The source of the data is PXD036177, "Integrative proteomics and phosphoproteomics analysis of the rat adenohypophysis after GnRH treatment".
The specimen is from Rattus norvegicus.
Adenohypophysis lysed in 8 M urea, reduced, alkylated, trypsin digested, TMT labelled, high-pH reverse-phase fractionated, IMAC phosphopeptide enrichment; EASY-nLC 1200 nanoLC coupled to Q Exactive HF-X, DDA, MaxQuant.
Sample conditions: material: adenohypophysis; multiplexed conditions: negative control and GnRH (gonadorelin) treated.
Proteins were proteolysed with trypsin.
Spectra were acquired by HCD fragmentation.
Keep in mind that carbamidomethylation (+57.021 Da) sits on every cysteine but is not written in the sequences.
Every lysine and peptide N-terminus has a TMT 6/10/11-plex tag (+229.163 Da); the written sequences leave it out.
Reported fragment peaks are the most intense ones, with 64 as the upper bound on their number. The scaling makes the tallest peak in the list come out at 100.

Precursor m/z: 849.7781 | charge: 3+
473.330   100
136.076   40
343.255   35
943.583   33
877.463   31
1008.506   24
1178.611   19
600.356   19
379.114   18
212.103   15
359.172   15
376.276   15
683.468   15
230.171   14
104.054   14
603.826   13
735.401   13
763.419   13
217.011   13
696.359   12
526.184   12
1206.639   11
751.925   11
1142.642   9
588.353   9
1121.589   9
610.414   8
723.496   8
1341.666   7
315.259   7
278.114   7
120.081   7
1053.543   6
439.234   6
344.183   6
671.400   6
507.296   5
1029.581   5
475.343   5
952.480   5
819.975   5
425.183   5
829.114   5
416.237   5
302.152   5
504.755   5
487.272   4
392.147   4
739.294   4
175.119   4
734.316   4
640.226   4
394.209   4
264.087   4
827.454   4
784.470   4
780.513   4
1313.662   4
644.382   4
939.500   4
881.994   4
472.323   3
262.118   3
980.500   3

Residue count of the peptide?
Residues: 18.

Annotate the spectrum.
y1 +K at 376.276; y2 +P at 473.330; y3 +D at 588.353; y8 at 1206.639; y8(2+) at 603.826; b2 +AD at 416.237; b3 +A at 487.272; b4 +I at 600.356; b5 +Y at 763.419; b6 +N at 877.463; b7 +M at 1008.506; b8 +I at 1121.589; b9 +G at 1178.611; b10 +Y at 1341.666; y8-CH4SO at 1142.642; int. PN at 212.103; int. NF at 262.118; int. YN at 278.114; int. MIG at 302.152; int. PNF at 359.172; int. PNFIM(+15.99)D at 734.316; imm(M) at 104.054; imm(F) at 120.081; imm(Y) at 136.076; whole tag at 230.171

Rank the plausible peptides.
1) ADAIYNMIGYPNFIM(+15.99)DPK - 99%